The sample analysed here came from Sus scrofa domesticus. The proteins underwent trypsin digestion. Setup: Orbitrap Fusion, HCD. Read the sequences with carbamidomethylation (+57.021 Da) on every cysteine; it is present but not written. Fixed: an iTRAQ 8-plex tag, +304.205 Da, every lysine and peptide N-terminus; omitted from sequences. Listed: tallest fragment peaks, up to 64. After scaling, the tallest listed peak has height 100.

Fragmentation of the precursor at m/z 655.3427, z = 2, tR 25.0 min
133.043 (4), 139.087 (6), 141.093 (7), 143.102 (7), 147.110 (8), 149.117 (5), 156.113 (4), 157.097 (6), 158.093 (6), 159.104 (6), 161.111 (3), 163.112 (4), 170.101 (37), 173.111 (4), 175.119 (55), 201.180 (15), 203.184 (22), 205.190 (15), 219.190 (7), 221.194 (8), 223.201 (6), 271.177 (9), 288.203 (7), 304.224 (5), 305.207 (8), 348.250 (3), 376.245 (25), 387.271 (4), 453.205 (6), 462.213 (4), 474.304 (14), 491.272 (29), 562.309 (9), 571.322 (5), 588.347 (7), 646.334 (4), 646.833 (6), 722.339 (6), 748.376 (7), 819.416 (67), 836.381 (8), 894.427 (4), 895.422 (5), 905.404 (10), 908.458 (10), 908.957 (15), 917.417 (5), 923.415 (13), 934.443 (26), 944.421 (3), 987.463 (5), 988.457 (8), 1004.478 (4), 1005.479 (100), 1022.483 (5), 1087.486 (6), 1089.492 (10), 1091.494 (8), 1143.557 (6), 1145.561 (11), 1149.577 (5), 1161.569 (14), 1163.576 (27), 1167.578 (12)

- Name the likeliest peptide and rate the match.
  AN[+0.9840]ACNSVIR - 99%

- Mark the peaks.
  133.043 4 imm. C(cam)
139.087 6 ?
141.093 7 ?
143.102 7 ?
147.110 8 ?
149.117 5 ?
156.113 4 ?
157.097 6 ?
158.093 6 y1-NH3
159.104 6 ?
161.111 3 ?
163.112 4 ?
170.101 37 ?
173.111 4 ?
175.119 55 y1
201.180 15 ?
203.184 22 ?
205.190 15 ?
219.190 7 ?
221.194 8 ?
223.201 6 ?
271.177 9 y2-NH3
288.203 7 y2
304.224 5 ?
305.207 8 ?
348.250 3 a1
376.245 25 b1
387.271 4 y3
453.205 6 ?
462.213 4 ?
474.304 14 y4
491.272 29 b2
562.309 9 b3
571.322 5 y5-NH3
588.347 7 y5
646.334 4 parent-H2O^2
646.833 6 parent-NH3^2
722.339 6 b4
748.376 7 y6
819.416 67 y7
836.381 8 b5
894.427 4 ?
895.422 5 a6
905.404 10 b6-H2O
908.458 10 ?
908.957 15 ?
917.417 5 y8-NH3
923.415 13 b6
934.443 26 y8
944.421 3 ?
987.463 5 ?
988.457 8 ?
1004.478 4 b7-H2O
1005.479 100 b7-NH3
1022.483 5 b7
1087.486 6 ?
1089.492 10 ?
1091.494 8 ?
1143.557 6 ?
1145.561 11 ?
1149.577 5 ?
1161.569 14 ?
1163.576 27 ?
1167.578 12 ?

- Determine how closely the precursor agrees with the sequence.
  The calculated value is m/z 655.3454, and the resulting error is -4.2 ppm.

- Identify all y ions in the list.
  y1, y2, y3, y4, y5, y6, y7 and y8.

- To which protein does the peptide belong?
  Calcium-transporting ATPase (ATP2A1, A0A8D1AY45), residues 468 to 476; number of other genes with the same peptide: 4.